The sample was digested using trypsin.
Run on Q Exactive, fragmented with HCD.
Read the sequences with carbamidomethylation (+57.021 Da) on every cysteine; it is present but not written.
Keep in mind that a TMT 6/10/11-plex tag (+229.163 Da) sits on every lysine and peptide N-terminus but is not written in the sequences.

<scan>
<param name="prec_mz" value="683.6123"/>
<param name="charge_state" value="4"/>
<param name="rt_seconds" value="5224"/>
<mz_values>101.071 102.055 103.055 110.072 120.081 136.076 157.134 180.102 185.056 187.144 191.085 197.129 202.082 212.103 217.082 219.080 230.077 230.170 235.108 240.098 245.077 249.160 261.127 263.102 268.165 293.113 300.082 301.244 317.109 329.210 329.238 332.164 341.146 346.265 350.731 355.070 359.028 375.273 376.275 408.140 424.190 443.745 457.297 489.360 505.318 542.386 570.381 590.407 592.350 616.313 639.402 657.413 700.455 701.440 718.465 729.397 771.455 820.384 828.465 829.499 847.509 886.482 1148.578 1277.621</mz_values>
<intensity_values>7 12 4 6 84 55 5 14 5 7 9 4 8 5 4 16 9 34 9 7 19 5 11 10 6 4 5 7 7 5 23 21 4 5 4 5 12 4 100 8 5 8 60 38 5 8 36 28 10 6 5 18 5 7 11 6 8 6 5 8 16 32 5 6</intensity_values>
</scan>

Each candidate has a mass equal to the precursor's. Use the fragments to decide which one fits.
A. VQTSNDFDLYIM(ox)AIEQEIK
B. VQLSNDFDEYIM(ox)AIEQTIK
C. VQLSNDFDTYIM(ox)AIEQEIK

VQLSNDFDEYIM(ox)AIEQTIK, labeled B.

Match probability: 0.99
Peaks accounted for: 101.071 immonium Q | 102.055 immonium E | 120.081 immonium F | 136.076 immonium Y | 191.085 internal M(ox)A-CO | 202.082 internal SN | 217.082 internal DE-CO | 219.080 internal M(ox)A | 230.077 internal ND | 230.170 cleaved tag | 235.108 internal DF-CO | 245.077 internal DE | 261.127 internal IM(ox) | 263.102 internal DF | 293.113 internal EY | 301.244 a1 | 317.109 internal SND | 329.238 b1 | 332.164 internal IM(ox)A | 350.731 y4-H2O²⁺ | 376.275 y1 | 408.140 internal DEY | 424.190 internal YIM(ox) | 457.297 b2 | 489.360 y2 | 542.386 a3 | 570.381 b3 | 590.407 y3 | 639.402 b4-H2O | 657.413 b4 | 700.455 y4-H2O | 701.440 y4-NH3 | 718.465 y4 | 771.455 b5 | 829.499 y5-H2O | 847.509 y5 | 886.482 b6 | 1148.578 b8 | 1277.621 b9